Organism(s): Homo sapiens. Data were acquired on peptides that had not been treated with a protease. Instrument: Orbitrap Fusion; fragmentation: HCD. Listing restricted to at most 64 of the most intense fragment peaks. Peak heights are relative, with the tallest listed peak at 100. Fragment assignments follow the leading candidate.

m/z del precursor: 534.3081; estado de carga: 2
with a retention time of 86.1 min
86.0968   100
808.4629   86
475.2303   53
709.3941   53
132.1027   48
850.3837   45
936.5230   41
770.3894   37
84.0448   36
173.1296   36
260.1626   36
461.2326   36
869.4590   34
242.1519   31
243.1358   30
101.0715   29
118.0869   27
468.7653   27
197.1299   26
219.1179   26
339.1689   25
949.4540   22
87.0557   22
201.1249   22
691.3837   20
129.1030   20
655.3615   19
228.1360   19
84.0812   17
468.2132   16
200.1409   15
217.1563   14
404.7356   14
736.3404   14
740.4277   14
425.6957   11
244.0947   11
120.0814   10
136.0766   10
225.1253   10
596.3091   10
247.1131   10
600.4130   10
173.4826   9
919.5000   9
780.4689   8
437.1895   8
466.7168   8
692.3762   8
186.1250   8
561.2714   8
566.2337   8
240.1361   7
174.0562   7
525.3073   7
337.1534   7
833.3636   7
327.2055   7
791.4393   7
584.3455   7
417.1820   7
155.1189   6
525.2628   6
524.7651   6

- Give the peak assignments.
  y1 +L (132.1027), y2 +Q (260.1626), y5 +KLV (600.4130), b2 +[Gln->pyro-Glu]-QL (225.1253), b3 +N (339.1689), b4 +E (468.2132), b5 +K (596.3091), b6 +L (709.3941), b7 +V (808.4629), b7^2 (404.7356), b8 +Q (936.5230), b8^2 (468.7653), y2-H2O (242.1519), y2-NH3 (243.1358), b6-H2O (691.3837), b7-NH3 (791.4393), b8-NH3 (919.5000), a1 (84.0448), a2 (197.1299), a7 (780.4689), p-H2O^2 (525.3073), int. LN-CO (200.1409), int. LN (228.1360), int. NE (244.0947), K-NH3 immonium (84.0812), L/I immonium (86.0968), N immonium (87.0557), Q immonium (101.0715)

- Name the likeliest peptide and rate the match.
    [Gln->pyro-Glu]-QLNEKLVQL (prob. 0.99)

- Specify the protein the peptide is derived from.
  GPN-loop GTPase 2 (GPN2, Q9H9Y4), residues 220 to 228.

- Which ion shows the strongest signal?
  The peak at m/z 86.0968 belongs to L/I immonium, i.e. the immonium ion of leucine or isoleucine.

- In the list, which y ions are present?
  y1, y2 and y5.